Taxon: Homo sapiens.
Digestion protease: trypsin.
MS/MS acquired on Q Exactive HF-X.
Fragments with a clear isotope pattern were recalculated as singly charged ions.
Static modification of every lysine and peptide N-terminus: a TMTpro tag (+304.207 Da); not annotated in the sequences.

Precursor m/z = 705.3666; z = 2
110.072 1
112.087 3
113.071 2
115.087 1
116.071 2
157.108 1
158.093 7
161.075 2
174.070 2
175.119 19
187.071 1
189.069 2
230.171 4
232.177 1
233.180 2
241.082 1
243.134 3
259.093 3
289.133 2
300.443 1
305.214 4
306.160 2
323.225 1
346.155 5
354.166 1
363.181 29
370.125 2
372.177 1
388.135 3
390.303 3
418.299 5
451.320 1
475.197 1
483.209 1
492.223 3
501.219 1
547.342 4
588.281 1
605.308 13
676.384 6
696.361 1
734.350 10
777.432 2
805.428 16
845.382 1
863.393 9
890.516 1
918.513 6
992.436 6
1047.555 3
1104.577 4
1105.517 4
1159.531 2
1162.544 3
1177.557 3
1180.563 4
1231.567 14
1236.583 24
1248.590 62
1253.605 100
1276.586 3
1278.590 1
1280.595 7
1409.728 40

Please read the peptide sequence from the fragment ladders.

For precursor m/z 705.3666 and charge 2+: neutral mass 1408.719 Da.

The y series goes from the C-terminus, and its starting value is water plus a proton (19.018):
y1 175.119: +156.101 = R
y2 306.160: +131.041 = M
y3 363.181: +57.021 = G
y4 492.223: +129.042 = E
y5 605.308: +113.085 = L/I
y6 734.350: +129.042 = E
y7 863.393: +129.043 = E
y8 992.436: +129.043 = E
Remainder from the last y ion to MH+: 417.29 = L/I with the terminal +304.21

b-ion series, N-terminus onward, starting at 1.007 (a proton):
b1 418.299: +417.292 = L/I with the terminal +304.21
b2 547.342: +129.043 = E
b3 676.384: +129.042 = E
b4 805.428: +129.044 = E
b5 918.513: +113.085 = L/I
b6 1047.555: +129.042 = E
b7 1104.577: +57.022 = G
Step from the last b ion to MH+ less water: 287.14 = a mass that would fit M + R, or T + W

The matching peptide is LEEELEGMR; 1408.719 Da is its calculated mass. Caveat: nothing in these steps tells L from I.

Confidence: 0.99
Annotation:
  1409.728 prec
  363.181 y3
  175.119 y1
  805.428 b4
  605.308 y5
  734.350 y6
  863.393 y7
  158.093 y1-NH3
  992.436 y8
  676.384 b3
  918.513 b5
  418.299 b1
  346.155 y3-NH3
  547.342 b2
  305.214 cleaved tag
  1104.577 b7
  388.135 internal EEE
  1047.555 b6
  390.303 a1
  112.087 imm. R-NH3
  492.223 y4
  777.432 a4
  289.133 y2-NH3
  370.125 internal EEE-H2O
  306.160 y2
  696.361 prec-H2O++
  475.197 y4-NH3
  501.219 internal EEEL
  372.177 internal EEL
  354.166 internal EEL-H2O
  588.281 y5-NH3
  890.516 a5
  157.108 y1-H2O
  845.382 y7-H2O